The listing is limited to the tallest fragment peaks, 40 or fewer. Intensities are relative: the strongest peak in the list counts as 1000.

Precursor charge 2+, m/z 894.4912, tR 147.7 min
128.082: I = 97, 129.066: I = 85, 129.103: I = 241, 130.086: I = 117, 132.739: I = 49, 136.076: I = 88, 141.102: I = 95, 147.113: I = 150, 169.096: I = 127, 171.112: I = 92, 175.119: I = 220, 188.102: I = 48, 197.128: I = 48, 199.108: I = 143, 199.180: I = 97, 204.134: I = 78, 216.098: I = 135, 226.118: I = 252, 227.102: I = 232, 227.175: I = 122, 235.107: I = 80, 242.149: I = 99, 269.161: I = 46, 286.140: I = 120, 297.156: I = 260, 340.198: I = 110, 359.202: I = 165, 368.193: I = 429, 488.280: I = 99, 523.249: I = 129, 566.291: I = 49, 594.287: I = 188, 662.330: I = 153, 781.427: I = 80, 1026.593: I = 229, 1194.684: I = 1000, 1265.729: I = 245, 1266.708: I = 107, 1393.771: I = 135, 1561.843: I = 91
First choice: PEPAGAAPAPGLSSLLPSR
Chance of being right: 90%
Mods: none; Molecular formula: C79H130N22O25; Calculated monoisotopic mass: 1786.9577 Da; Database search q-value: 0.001; From protein: CKLF like MARVEL transmembrane domain containing 3 (CMTM3, H0ZHN8); Location: 156-174; Neutral mass: 1786.968 Da; Termini: one end was not made by the enzyme
Annotation: 129.066 [internal AG]; 141.102 [internal PA-CO]; 169.096 [internal PA]; 171.112 [internal GL]; 175.119 [y1]; 199.108 [a2]; 199.180 [internal LL-CO]; 226.118 [internal PAG]; 227.102 [b2]; 227.175 [internal LL]; 297.156 [internal PAGA]; 359.202 [y3]; 368.193 [internal PAGAA]; 523.249 [b6]; 566.291 [a7]; 594.287 [b7]; 781.427 [y17^2]; 1026.593 [y10]; 1194.684 [y12]; 1265.729 [y13]; 1393.771 [y15]; 1561.843 [y17]

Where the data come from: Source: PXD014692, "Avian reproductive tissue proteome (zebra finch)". Sample origin: Taeniopygia guttata. Experimental condition: run type: fraction series; extract: RIPA buffer protein extract, SDS-PAGE in-gel tryptic digest. Proteins were cut into peptides with trypsin. Spectra from Q Exactive, fragmentation method HCD.